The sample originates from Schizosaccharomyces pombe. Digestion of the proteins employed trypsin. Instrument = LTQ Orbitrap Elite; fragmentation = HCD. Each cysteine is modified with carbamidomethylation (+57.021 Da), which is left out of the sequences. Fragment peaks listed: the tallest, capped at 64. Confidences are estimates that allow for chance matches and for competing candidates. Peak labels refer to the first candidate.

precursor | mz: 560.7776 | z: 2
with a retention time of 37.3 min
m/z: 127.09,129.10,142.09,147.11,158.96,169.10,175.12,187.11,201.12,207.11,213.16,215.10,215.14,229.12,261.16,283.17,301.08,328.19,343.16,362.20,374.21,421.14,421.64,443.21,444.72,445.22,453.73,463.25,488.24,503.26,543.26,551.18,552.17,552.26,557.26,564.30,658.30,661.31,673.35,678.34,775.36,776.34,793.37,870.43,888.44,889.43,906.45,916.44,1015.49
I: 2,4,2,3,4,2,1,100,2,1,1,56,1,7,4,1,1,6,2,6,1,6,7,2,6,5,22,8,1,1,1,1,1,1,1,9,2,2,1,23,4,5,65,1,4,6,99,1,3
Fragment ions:
ion	m/z
y1	147.11
y2	261.16
y3	362.20
y4	463.25
y5	564.30
y6	678.34
y7	793.37
y8	906.45
y8++	453.73
y9++	503.26
b2	215.10
b3	328.19
b4	443.21
b6	658.30
y1-H2O	129.10
y6-NH3	661.31
y7-H2O	775.36
y7-NH3	776.34
y8-H2O	888.44
y8-NH3	889.43
y8-H2O++	444.72
y8-NH3++	445.22
a2	187.11
precursor-NH3++	552.26
int(LD-CO)	201.12
int(VL)	213.16
int(LD)	229.12
int(LDN)	343.16
Best hit: DVLDNTTTNK [0.99]
Modifications: none | Calculated monoisotopic mass: 1119.5408 Da | Explained intensity: 92% | Protein's organism: Schizosaccharomyces pombe | Residues whose order the peaks leave open: none